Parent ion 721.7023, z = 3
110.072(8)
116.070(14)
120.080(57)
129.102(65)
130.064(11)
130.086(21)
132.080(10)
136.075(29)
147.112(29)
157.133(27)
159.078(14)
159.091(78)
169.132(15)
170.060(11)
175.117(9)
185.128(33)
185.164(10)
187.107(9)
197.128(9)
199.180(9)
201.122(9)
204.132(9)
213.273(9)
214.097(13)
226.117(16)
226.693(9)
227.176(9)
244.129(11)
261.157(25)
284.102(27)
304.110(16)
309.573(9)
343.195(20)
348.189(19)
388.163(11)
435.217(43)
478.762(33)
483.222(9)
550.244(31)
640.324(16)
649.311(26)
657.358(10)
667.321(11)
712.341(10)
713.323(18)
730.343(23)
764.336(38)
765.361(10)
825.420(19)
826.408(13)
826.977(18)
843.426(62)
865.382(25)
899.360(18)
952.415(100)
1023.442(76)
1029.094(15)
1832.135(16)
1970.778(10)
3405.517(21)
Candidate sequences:
1. WNSLGTAILALASTDVDSSNK (99%)
Mods: none
Theoretical neutral mass: 2162.0855 Da
Precursor mass error: -0.2 ppm
Intensity explained: 66%
Bond coverage: 13 of 20
Source protein: Eukaryotic translation initiation factor 2A (DASC09_018660, A0AAV5QIN7)
Residues: 234-254
Peak annotations: y1-H2O at 129.102; y1-NH3 at 130.086; y1 at 147.112; int. AI-CO at 157.133; imm W at 159.091; int. AI at 185.128; int. IL-CO at 199.180; int. SL at 201.122; int. IL at 227.176; y2-NH3 at 244.129; y2 at 261.157; b2-NH3 at 284.102; int. STD at 304.110; int. LGTA at 343.195; y3 at 348.189; b3 at 388.163; y4 at 435.217; y5 at 550.244; y6 at 649.311; b7-H2O at 712.341; b7-NH3 at 713.323; b7 at 730.343; y7 at 764.336; b8-H2O at 825.420; b8-NH3 at 826.408; b8 at 843.426; y8 at 865.382; y9 at 952.415; y10 at 1023.442

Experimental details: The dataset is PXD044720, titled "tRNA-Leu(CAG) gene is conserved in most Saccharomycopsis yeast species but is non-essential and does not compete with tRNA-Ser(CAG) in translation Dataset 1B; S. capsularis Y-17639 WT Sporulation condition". Source species: Saccharomycopsis capsularis. Conditions of this sample: strain: Y-17639; genotype: wild type; material: cells; medium: YM agar; time: 24 days; condition: sporulation. Proteins were cut into peptides with trypsin. The experiment used Q Exactive as its mass spectrometer. Fragments with a clear isotope pattern were recalculated as singly charged ions.